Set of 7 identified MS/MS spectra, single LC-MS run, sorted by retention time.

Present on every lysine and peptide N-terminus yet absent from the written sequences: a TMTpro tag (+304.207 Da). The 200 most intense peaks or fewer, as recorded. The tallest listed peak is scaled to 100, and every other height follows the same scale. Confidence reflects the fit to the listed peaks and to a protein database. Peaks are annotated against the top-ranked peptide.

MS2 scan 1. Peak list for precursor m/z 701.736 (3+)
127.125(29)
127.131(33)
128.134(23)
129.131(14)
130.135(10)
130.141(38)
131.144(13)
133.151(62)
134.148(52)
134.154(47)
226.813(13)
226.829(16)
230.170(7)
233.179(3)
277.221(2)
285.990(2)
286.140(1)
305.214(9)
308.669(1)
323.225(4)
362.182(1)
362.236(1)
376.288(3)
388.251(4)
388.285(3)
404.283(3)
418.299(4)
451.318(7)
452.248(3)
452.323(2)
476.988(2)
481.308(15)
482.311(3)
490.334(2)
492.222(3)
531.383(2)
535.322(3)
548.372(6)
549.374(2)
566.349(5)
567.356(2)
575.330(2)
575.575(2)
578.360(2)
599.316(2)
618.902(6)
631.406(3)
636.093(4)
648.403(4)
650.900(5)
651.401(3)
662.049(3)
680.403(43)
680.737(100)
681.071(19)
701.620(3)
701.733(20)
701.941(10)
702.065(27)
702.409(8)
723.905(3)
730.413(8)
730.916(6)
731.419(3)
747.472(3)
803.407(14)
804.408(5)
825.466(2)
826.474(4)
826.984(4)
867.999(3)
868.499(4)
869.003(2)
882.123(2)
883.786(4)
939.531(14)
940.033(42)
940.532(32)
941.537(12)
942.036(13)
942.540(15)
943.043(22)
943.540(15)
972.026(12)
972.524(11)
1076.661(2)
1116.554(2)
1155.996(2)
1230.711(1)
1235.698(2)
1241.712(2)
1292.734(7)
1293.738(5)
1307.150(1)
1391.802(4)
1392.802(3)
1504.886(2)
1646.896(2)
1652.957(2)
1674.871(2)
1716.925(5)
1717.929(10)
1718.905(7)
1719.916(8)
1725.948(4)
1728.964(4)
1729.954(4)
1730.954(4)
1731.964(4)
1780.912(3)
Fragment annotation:
127.125: reporter
127.131: reporter
128.134: reporter
129.131: reporter
130.135: reporter
130.141: reporter
131.144: reporter
133.151: reporter
134.148: reporter
134.154: reporter
305.214: tag ion
452.248: b1+
492.222: y4+
535.322: b2-CH4SO+
599.316: b2+
648.403: b3-CH4SO+
650.900: b6++
651.401: b6++ isotope
680.403: precursor-CH4SO+++
680.737: precursor-CH4SO+++ isotope
681.071: precursor-CH4SO+++ 2nd isotope
701.733: precursor+++
702.065: precursor+++ isotope
747.472: b4-CH4SO+
803.407: y7+
804.408: y7+ isotope
826.474: y12++
868.499: b5+
1235.698: y8+
1292.734: y9+
1293.738: y9+ isotope
1391.802: y10+
1392.802: y10+ isotope
1504.886: y11+
Best candidate: M(ox)FIVGKPTIMGER - 90%
Matched intensity: 58%
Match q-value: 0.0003

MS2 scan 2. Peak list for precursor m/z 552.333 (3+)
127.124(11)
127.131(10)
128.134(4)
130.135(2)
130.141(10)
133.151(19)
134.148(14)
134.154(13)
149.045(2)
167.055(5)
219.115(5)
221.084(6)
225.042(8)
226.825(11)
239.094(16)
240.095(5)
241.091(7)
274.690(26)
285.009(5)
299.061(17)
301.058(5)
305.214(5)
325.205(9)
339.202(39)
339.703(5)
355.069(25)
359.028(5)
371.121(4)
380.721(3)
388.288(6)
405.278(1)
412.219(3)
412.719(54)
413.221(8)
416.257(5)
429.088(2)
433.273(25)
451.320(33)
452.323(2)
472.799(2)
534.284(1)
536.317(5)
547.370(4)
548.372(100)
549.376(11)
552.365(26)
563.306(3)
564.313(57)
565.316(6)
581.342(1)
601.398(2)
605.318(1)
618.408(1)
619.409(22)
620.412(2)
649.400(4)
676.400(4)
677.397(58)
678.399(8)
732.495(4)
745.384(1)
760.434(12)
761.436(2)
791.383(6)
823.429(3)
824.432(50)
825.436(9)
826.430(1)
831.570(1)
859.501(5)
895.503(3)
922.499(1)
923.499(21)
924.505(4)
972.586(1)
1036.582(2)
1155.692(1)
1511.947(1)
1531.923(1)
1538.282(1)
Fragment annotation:
127.124: reporter
127.131: reporter
128.134: reporter
130.135: reporter
130.141: reporter
133.151: reporter
134.148: reporter
134.154: reporter
274.690: y2++
305.214: tag ion
405.278: a1+
433.273: b1+
451.320: y1+
452.323: y1+ isotope
536.317: a2+
548.372: y2+
549.376: y2+ isotope
564.313: b2+
565.316: b2+ isotope
601.398: y3-H2O+
619.409: y3+
620.412: y3+ isotope
649.400: a3+
677.397: b3+
678.399: b3+ isotope
732.495: y4+
760.434: b4-CH4SO+
761.436: b4-CH4SO+ isotope
824.432: b4+
825.436: b4+ isotope
859.501: b5-CH4SO+
895.503: a5+
923.499: b5+
924.505: b5+ isotope
972.586: b6-CH4SO+
1036.582: b6+
Best candidate: QMIM(ox)VLAPK - 99%
Matched intensity: 64%
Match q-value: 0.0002

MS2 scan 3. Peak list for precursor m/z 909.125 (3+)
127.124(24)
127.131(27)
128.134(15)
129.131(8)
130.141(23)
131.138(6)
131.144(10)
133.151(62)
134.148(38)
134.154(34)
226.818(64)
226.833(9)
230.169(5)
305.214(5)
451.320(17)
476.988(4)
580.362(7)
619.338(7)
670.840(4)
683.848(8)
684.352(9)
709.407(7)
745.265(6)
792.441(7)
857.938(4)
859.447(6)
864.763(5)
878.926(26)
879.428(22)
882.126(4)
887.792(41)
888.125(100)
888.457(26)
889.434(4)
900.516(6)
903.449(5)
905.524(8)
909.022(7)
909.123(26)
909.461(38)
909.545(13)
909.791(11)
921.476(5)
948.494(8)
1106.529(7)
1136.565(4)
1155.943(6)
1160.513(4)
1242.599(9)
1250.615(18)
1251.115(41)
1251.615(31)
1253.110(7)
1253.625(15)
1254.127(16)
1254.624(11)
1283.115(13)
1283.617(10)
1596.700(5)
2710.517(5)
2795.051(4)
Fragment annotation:
127.124: reporter
127.131: reporter
128.134: reporter
129.131: reporter
130.141: reporter
131.138: reporter
131.144: reporter
133.151: reporter
134.148: reporter
134.154: reporter
305.214: tag ion
451.320: y1+
580.362: y2+
619.338: b3+
683.848: b9++
684.352: b9++ isotope
709.407: y3+
792.441: y4-CH4SO+
878.926: b12++
879.428: b12++ isotope
887.792: precursor-CH4SO+++
888.125: precursor-CH4SO+++ isotope
888.457: precursor-CH4SO+++ 2nd isotope
889.434: y11++
903.449: precursor-NH3+++
905.524: y5-CH4SO+
909.123: precursor+++
909.461: precursor+++ isotope
909.791: precursor+++ 2nd isotope
948.494: b6+
Best candidate: GQETLDRFDFQDLM(ox)EEK - 90%
Matched intensity: 64%
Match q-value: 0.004

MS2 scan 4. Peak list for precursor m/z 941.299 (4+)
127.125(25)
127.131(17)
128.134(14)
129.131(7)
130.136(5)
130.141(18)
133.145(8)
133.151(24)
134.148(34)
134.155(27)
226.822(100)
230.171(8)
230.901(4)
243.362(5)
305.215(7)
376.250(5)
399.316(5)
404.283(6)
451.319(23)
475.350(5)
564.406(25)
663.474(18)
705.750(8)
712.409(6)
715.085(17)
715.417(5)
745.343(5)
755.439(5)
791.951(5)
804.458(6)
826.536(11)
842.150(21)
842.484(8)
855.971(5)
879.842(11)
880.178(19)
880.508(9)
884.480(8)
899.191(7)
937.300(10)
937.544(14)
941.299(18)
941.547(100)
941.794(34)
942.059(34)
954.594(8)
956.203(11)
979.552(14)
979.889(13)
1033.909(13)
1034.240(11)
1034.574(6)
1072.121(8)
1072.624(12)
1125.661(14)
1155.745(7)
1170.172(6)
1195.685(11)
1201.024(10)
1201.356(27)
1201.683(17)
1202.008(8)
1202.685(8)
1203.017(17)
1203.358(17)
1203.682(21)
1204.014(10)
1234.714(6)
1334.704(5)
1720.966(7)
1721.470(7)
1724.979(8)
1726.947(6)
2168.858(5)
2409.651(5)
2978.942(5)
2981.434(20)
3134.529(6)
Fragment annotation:
127.125: reporter
127.131: reporter
128.134: reporter
129.131: reporter
130.136: reporter
130.141: reporter
133.145: reporter
133.151: reporter
134.148: reporter
134.155: reporter
305.215: tag ion
376.250: b1+
451.319: y1+
564.406: y2+
663.474: y3+
712.409: b8++
715.085: b11+++
715.417: b11+++ isotope
804.458: b14+++
826.536: y4+
842.150: b15+++
842.484: b15+++ isotope
855.971: b10++
879.842: b16+++
880.178: b16+++ isotope
880.508: b16+++ 2nd isotope
941.299: precursor++++
954.594: y6+
979.552: b20+++
979.889: b20+++ isotope
1033.909: b21+++
1034.240: b21+++ isotope
1034.574: b21+++ 2nd isotope
1072.121: b11++
1072.624: b11++ isotope
1125.661: y8+
1234.714: y17++
Best candidate: ANVESGKEWTKPGNLIGNGAYVLK - 99%
Matched intensity: 45%
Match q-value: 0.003

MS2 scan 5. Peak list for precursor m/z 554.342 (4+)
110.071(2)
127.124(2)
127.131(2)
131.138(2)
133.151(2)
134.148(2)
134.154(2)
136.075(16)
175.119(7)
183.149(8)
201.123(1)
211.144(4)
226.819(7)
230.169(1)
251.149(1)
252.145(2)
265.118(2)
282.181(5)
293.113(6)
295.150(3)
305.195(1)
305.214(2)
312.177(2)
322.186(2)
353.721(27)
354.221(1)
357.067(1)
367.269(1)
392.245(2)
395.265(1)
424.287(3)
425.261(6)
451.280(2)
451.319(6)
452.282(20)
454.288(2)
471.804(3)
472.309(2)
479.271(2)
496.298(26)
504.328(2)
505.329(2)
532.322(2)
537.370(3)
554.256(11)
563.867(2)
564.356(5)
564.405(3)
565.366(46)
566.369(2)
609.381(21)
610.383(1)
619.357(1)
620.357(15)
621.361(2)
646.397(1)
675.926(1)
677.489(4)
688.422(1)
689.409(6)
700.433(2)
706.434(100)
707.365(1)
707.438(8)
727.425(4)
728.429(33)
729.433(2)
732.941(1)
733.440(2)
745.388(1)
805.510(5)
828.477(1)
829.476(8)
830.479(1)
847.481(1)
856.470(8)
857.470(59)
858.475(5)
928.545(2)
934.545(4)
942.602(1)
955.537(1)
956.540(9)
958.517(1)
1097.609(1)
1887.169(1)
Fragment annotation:
110.071: H immonium
127.124: reporter
127.131: reporter
131.138: reporter
133.151: reporter
134.148: reporter
134.154: reporter
305.214: tag ion
392.245: b1+
451.319: y1+
471.804: y5++
472.309: y5++ isotope
505.329: b2+
563.867: y7++
564.405: y2+
620.357: b3+
621.361: b3+ isotope
675.926: y9-NH3++
677.489: y3+
732.941: y10-NH3++
733.440: b4+
829.476: b5-H2O+
830.479: b5-H2O+ isotope
847.481: b5+
942.602: y5+
958.517: b6-NH3+
Best candidate: SLDINQIALHQLIK - 90%
Matched intensity: 12%
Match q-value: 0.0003

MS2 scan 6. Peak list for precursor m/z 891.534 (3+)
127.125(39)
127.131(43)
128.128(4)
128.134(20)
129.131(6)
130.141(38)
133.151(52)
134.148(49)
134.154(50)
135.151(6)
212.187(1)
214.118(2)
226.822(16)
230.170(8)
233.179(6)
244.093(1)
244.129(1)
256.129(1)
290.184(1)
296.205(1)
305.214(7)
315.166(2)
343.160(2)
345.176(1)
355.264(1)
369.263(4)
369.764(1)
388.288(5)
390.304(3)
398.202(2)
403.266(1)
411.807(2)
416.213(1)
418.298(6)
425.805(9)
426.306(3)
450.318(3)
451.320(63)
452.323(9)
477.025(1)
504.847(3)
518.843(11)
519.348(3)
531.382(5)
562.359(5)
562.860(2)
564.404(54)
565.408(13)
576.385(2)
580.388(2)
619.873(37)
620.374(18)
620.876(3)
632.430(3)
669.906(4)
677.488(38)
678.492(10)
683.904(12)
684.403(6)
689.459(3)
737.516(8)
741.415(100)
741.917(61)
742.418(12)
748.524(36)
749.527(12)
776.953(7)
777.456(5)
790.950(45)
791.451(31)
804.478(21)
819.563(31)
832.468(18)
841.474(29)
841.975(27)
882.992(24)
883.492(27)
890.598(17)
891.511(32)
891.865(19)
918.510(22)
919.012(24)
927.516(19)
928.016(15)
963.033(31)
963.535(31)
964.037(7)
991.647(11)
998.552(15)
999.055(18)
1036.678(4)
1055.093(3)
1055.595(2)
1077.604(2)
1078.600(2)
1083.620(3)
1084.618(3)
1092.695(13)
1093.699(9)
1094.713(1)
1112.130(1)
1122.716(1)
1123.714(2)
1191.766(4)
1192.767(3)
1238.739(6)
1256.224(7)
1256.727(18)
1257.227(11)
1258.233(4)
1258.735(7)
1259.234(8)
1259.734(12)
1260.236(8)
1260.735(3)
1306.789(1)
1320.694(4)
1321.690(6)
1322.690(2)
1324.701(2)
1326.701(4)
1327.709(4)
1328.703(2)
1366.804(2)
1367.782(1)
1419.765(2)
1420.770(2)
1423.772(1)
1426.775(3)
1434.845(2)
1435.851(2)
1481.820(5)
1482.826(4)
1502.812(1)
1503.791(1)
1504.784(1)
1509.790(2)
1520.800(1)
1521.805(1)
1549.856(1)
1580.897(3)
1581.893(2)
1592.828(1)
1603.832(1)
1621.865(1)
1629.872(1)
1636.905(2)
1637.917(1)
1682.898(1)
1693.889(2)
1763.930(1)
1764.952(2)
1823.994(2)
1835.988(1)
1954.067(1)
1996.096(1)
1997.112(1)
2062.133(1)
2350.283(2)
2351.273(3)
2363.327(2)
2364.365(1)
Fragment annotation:
127.125: reporter
127.131: reporter
128.128: reporter
128.134: reporter
129.131: reporter
130.141: reporter
133.151: reporter
134.148: reporter
134.154: reporter
135.151: reporter
214.118: int AAA
244.093: int DQ
244.129: int TAA
305.214: tag ion
315.166: int TAAA
343.160: int QDV
345.176: int TTAA
369.263: b1++
369.764: b1++ isotope
425.805: b2++
426.306: b2++ isotope
451.320: y1+
452.323: y1+ isotope
518.843: b3++
519.348: b3++ isotope
562.359: b4++
562.860: b4++ isotope
564.404: y2+
565.408: y2+ isotope
619.873: b5++
620.374: b5++ isotope
620.876: b5++ 2nd isotope
677.488: y3+
678.492: y3+ isotope
683.904: b6++
684.403: b6++ isotope
737.516: b1+
741.415: b7++
741.917: b7++ isotope
742.418: b7++ 2nd isotope
748.524: y4+
749.527: y4+ isotope
790.950: b8++
791.451: b8++ isotope
819.563: y5+
832.468: b9-H2O++
841.474: b9++
841.975: b9++ isotope
882.992: b10-H2O++
883.492: b10-H2O++ isotope
918.510: b11-H2O++
919.012: b11-H2O++ isotope
927.516: b11++
928.016: b11++ isotope
963.033: b12++
963.535: b12++ isotope
964.037: b12++ 2nd isotope
991.647: y7+
998.552: b13++
999.055: b13++ isotope
1036.678: b3+
1055.093: b14++
1055.595: b14++ isotope
1092.695: y8+
1093.699: y8+ isotope
1123.714: b4+
1191.766: y9+
1192.767: y9+ isotope
1238.739: b5+
1306.789: y10+
1366.804: b6+
1434.845: y11+
1435.851: y11+ isotope
1481.820: b7+
1482.826: b7+ isotope
1580.897: b8+
1581.893: b8+ isotope
1636.905: y13+
1637.917: y13+ isotope
1996.096: b13+
1997.112: b13+ isotope
Best candidate: KLWSDQDVTTAAALLK - 99%
Matched intensity: 80%
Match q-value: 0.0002

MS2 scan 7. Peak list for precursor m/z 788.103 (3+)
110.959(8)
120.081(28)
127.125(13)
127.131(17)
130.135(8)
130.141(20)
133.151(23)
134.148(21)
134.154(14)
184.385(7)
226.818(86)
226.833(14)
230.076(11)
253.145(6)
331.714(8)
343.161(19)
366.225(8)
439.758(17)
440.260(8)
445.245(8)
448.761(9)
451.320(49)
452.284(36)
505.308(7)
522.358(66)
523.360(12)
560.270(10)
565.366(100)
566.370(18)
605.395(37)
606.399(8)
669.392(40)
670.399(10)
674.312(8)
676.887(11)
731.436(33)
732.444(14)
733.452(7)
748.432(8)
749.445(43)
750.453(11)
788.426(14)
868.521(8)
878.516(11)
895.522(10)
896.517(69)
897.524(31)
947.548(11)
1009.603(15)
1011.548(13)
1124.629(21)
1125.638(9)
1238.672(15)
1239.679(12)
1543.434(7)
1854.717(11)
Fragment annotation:
120.081: F immonium
127.125: reporter
127.131: reporter
130.135: reporter
130.141: reporter
133.151: reporter
134.148: reporter
134.154: reporter
230.076: int DN
343.161: int IDN
445.245: int LPSF
448.761: y5++
451.320: y1+
452.284: b1+
522.358: y2+
523.360: y2+ isotope
560.270: int PSFID
565.366: b2+
566.370: b2+ isotope
605.395: y3-CH4SO+
606.399: y3-CH4SO+ isotope
669.392: y3+
670.399: y3+ isotope
674.312: int PSFIDN
731.436: b4-H2O+
732.444: b4-H2O+ isotope
733.452: b4-H2O+ 2nd isotope
749.445: b4+
750.453: b4+ isotope
868.521: a5+
878.516: b5-H2O+
896.517: b5+
897.524: b5+ isotope
947.548: y6-CH4SO+
1009.603: b6+
1011.548: y6+
1124.629: b7+
1125.638: b7+ isotope
1238.672: b8+
1239.679: b8+ isotope
Best candidate: FLPSFIDNIDNLM(ox)AK - 99%
Matched intensity: 80%
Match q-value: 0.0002

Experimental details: Proteolytic enzyme: trypsin. These spectra were measured on Orbitrap Fusion Lumos.